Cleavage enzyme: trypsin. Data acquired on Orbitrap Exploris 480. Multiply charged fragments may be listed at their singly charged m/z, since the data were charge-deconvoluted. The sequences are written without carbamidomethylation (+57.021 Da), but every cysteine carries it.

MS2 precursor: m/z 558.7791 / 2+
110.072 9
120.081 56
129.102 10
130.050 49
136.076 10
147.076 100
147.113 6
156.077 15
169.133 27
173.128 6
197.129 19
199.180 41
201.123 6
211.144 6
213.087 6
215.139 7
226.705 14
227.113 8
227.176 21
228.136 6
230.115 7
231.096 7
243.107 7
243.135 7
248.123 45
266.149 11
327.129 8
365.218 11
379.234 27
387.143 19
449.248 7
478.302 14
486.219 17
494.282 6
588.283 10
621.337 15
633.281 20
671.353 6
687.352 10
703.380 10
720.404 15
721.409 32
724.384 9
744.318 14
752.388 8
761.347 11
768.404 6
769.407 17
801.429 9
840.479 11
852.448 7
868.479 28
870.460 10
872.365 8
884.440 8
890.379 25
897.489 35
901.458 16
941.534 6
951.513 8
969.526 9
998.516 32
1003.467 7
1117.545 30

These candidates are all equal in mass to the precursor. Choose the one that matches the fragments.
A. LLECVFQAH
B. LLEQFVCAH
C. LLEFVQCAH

B

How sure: 99%
Peak assignments:
  120.081 immonium F
  199.180 a2+
  890.379 y7+
  227.176 b2+
  633.281 y5+
  387.143 y3+
  486.219 y4+
  156.077 y1+
  744.318 y6-NH3+
  761.347 y6+
  110.072 immonium H
  227.113 y2+
  872.365 y7-H2O+
  1003.467 y8+